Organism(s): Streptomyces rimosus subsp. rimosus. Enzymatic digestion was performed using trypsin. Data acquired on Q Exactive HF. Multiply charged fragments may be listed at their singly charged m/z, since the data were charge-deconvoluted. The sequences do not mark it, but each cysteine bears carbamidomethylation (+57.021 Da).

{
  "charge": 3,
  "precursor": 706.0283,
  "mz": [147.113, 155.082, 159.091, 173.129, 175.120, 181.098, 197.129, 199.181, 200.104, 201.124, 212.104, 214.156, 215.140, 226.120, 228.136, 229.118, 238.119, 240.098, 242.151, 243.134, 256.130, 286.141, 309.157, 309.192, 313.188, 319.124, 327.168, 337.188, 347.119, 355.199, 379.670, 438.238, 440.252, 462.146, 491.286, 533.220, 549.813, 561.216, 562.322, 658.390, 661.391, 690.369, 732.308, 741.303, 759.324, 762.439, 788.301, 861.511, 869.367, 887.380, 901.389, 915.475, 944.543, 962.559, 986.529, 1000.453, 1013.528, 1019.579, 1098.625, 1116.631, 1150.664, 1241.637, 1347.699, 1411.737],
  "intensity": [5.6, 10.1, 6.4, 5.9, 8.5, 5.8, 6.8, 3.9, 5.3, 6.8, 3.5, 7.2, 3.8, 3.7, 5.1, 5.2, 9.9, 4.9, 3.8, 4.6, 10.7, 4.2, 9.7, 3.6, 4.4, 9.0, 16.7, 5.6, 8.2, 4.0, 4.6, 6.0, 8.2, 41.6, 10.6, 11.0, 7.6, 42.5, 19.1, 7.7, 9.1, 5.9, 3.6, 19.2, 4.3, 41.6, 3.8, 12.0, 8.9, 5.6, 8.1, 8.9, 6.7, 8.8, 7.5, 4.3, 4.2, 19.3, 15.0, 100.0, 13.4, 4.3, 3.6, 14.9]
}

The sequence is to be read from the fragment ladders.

A neutral mass of 2115.063 Da follows from the precursor at m/z 706.0283 with charge 3+.

y-ion ladder, read starting at the C-terminus, from H2O plus a proton (19.018):
y1 147.113: +128.095 = K
y? 491.286: +344.173 = residues not identified by this step
y? 562.322: +71.036 = A
y? 661.391: +99.069 = V
y? 762.439: +101.048 = T
y? 861.511: +99.072 = V
y? 962.559: +101.048 = T
y? 1019.579: +57.020 = G
y? 1116.631: +97.052 = P
Delta mass, final y ion to intact peptide (MH+): 999.44 = residues not identified by this step

The b ladder begins at 1.007 (a proton) and is read from the N-terminus:
b2 347.119: +346.112 = possibly C(+57.02) + W
b3 462.146: +115.027 = D
b4 561.216: +99.070 = V
b6 759.324: +198.108 = possibly P + T
b7 887.380: +128.056 = Q
b8 1000.453: +113.073 = L/I

From these steps alone: <gap 346.112>DV<gap 198.108>QLPGTVTVA<gap 344.173>K. Leu and Ile weigh the same, so both are written L.

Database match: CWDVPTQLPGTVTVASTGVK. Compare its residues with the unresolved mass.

C(cam)W accounts for the 346.112 gap (calc. 346.110).
PT accounts for the 198.108 gap (calc. 198.100).
STGV accounts for the 344.173 gap (calc. 344.170).
Calculated mass 2115.067 Da; observed 2115.063 Da.

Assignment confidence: 0.99
Peak identities: 147.11 is y1+; 155.08 is int PG; 159.09 is Imm-W; 173.13 is int TV-CO; 197.13 is int VP; 201.12 is int TV; 214.16 is int QL-CO; 238.12 is int PGT-H2O; 242.15 is int QL; 256.13 is int PGT; 309.16 is int PTQ-H2O; 319.12 is a2+; 327.17 is int PTQ; 347.12 is b2+; 355.20 is int PGTV; 440.25 is int PTQL; 462.15 is b3+; 491.29 is y5+; 533.22 is a4+; 549.81 is y12-H2O++; 561.22 is b4+; 562.32 is y6+; 661.39 is y7+; 741.30 is b6-H2O+; 759.32 is b6+; 762.44 is y8+; 861.51 is y9+; 869.37 is b7-H2O+; 887.38 is b7+; 944.54 is y10-H2O+; 962.56 is y10+; 1000.45 is b8+; 1019.58 is y11+; 1098.63 is y12-H2O+; 1116.63 is y12+